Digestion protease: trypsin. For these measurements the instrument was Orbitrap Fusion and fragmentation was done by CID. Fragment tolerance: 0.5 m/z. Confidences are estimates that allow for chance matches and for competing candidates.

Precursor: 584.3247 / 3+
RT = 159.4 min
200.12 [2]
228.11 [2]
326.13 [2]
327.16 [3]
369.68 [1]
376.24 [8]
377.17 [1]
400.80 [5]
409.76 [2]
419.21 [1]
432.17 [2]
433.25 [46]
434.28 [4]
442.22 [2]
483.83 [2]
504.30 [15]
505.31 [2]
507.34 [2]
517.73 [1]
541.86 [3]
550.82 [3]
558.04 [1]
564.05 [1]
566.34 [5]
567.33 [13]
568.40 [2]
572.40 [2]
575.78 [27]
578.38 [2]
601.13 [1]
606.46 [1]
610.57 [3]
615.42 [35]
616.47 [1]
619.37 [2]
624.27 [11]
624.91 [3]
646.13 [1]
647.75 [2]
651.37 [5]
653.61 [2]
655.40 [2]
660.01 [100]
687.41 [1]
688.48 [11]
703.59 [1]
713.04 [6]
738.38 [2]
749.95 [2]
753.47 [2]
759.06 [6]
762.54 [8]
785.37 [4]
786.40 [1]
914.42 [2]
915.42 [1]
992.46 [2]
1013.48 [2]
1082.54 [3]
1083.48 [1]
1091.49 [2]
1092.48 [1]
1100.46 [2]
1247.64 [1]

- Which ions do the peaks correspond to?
  376.24  y1
433.25  y2
504.30  y3
651.37  y4
738.38  y5
483.83  y7^2+
655.40  y10^2+
713.04  y11^2+
762.54  y12^2+
327.16  b3
785.37  b7
914.42  b8
1013.48  b9
507.34  b9^2+
550.82  b10^2+
1247.64  b11
624.27  b11^2+
660.01  b12^2+
688.48  b13^2+
1082.54  b10-H2O
541.86  b10-H2O^2+
615.42  b11-H2O^2+
578.38  precursor-H2O^3+
377.17  y1 M+1
434.28  y2 M+1
505.31  y3 M+1
786.40  b7 M+1
915.42  b8 M+1

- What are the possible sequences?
  NLVDPFVEVSFAGK(+229.16)
Reliability: 99%
Other candidates: nothing close

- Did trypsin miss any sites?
  The peptide contains none.